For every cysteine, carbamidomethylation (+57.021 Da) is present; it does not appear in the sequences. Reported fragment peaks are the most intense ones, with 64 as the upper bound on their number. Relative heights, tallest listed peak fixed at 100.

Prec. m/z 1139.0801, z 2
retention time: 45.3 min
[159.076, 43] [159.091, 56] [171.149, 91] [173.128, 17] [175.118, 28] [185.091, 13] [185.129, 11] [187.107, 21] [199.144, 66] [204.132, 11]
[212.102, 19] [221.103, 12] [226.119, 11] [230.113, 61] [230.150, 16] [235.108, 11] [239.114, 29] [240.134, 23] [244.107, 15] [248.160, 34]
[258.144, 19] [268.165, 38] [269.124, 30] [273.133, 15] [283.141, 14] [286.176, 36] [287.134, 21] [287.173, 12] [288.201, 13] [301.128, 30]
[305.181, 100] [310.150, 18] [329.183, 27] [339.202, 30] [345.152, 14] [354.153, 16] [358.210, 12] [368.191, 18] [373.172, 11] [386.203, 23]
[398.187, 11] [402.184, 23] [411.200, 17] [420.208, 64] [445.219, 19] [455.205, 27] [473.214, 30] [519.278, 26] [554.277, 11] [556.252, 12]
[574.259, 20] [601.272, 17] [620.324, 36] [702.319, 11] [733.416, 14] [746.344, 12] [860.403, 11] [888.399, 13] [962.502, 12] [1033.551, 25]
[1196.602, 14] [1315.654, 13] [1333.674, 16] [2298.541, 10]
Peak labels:
248.160: y2 +TK
305.181: y3 +G
420.208: y4 +D
519.278: y5 +V
620.324: y6 +T
733.416: y7 +L
1033.551: y10 +ATQ
1196.602: y11 +Y
1333.674: y12 +H
199.144: b2 +VV
286.176: b3 +S
230.150: y2-H2O
287.173: y3-H2O
268.165: b3-H2O
339.202: b4-H2O
171.149: a2
159.076: int. SA
187.107: int. VS
212.102: int. TQ-H2O
221.103: int. TH-H2O
230.113: int. TQ
235.108: int. YA
239.114: int. TH
240.134: int. VSA-H2O
244.107: int. GW
258.144: int. VSA
273.133: int. HY-CO
287.134: int. SAAG
301.128: int. HY
310.150: int. ATH
329.183: int. VSAA
345.152: int. GWT
373.172: int. TVDG
411.200: int. TATH
473.214: int. ATHY
159.091: imm. W
Suggested sequence: VVSAAGWTATHYATQLTVDGTK (95%); VASVAGWTATHYATQLTVDGTK (5%)
More than one peptide fits the precursor and some of the fragments.
Modifications: none | Precursor error: +0.9 ppm | Intensity explained: 72% | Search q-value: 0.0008 | Observed mass: 2276.146 Da | Order not shown by the fragments: A4-T10, A13-Q15, T21-K22

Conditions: The proteins underwent trypsin digestion. For these spectra the fragmentation method was HCD.